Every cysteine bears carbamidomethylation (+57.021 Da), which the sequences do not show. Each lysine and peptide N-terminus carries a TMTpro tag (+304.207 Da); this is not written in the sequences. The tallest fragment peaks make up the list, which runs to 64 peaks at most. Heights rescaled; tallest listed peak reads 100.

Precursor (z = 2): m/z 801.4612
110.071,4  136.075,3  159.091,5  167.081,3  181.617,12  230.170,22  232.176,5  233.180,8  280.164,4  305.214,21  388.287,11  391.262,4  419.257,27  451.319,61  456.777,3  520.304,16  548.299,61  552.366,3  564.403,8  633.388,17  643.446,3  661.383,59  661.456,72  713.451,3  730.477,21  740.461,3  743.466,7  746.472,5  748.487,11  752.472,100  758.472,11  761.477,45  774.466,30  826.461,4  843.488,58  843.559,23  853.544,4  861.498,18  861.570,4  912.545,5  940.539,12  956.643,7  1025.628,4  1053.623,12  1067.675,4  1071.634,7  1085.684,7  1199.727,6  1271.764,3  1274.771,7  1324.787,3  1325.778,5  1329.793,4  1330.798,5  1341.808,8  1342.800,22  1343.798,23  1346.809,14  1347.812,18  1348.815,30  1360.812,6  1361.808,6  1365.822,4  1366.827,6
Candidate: NELLS[Phospho]PLK
Probability correct: 99%
Also possible: nothing close
Chemical formula: C57[13C]14H123N12[15N]4O22P; Mass error: -0.5 ppm; Explained intensity: 62%; Bond coverage: 7 of 7; Organism: Homo sapiens; Neutral mass: 1600.908 Da; Stretches of unproven order: none
Identified fragments: 305.21 (whole tag), 391.26 (a1), 419.26 (b1), 451.32 (y1), 520.30 (a2), 548.30 (b2), 564.40 (y2), 633.39 (a3), 643.45 (y3-H2O), 661.38 (b3), 661.46 (y3), 730.48 (y4-H3PO4), 746.47 (a4), 752.47 (precursor-H3PO4 2+), 774.47 (b4), 843.49 (b5-H3PO4), 843.56 (y5-H3PO4), 940.54 (b6-H3PO4), 956.64 (y6-H3PO4), 1053.62 (b7-H3PO4), 1085.68 (y7-H3PO4)

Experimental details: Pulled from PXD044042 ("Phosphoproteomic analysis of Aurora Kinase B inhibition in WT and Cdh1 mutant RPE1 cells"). The sample is from Homo sapiens. The protease used was trypsin. Data were collected with HCD fragmentation on Orbitrap Eclipse.